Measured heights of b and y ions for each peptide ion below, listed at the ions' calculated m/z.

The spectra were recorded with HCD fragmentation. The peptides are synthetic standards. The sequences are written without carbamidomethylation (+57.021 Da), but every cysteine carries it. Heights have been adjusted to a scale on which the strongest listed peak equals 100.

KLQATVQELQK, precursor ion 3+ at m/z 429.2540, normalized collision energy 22
147.113	14	y1
242.186	2	b2
259.153	2	y4^2
271.668	15	b5^2
275.171	9	y2
321.203	5	b6^2
323.182	17	y5^2
370.245	11	b3
372.716	12	y6^2
385.232	4	b7^2
388.255	21	y3
441.282	21	b4
449.753	6	b8^2
458.759	2	y8^2
506.295	2	b9^2
517.298	71	y4
542.330	82	b5
641.398	39	b6
645.357	100	y5
744.425	21	y6
769.457	6	b7
845.473	1	y7
898.499	6	b8
1011.583	1	b9

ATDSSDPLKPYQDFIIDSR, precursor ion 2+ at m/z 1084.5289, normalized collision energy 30
262.151	42	y2
577.210	8	b6
691.359	15	y11^2
750.414	19	y6
787.347	15	b8
796.428	73	y13^2
865.441	4	y7
915.442	12	b9
940.973	19	y16^2
1253.616	100	y10
1381.711	8	y11
1418.643	8	b13
1591.848	12	y13
1906.907	4	b17

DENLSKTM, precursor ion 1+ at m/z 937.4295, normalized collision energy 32
245.077	40	b2
251.106	6	y2
359.120	100	b3
379.201	27	y3
466.233	22	y4
472.204	28	b4
559.236	16	b5
579.317	5	y5
687.331	3	b6
693.360	5	y6
788.378	25	b7
822.403	2	y7

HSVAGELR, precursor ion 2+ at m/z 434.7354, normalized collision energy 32
175.119	29	y1
225.098	47	b2
288.203	16	y2
324.167	5	b3
395.204	2	b4
474.267	9	y4
545.304	34	y5
581.268	4	b6
644.373	57	y6
731.405	100	y7

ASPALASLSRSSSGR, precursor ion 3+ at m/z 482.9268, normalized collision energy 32
159.076	7	b2
175.119	2	y1
256.129	3	b3
327.166	2	b4
368.688	2	y7^2
425.230	4	y8^2
440.250	1	b5
468.746	19	y9^2
493.237	3	y5
504.265	51	y10^2
560.807	100	y11^2
596.326	99	y12^2
636.831	1	b14^2
644.852	73	y13^2
688.368	1	y14^2

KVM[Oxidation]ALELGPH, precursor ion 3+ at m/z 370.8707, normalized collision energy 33
156.077	100	y1
188.107	13	b3^2
212.121	5	y4^2
228.171	4	b2
253.130	54	y2
310.151	81	y3
375.206	22	b3
423.235	35	y4
446.243	54	b4
552.278	11	y5
559.327	12	b5
688.370	4	b6

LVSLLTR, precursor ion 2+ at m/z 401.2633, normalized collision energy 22
213.160	30	b2
276.167	2	y2
300.192	3	b3
389.251	7	y3
502.335	5	y4
589.367	100	y5
688.435	7	y6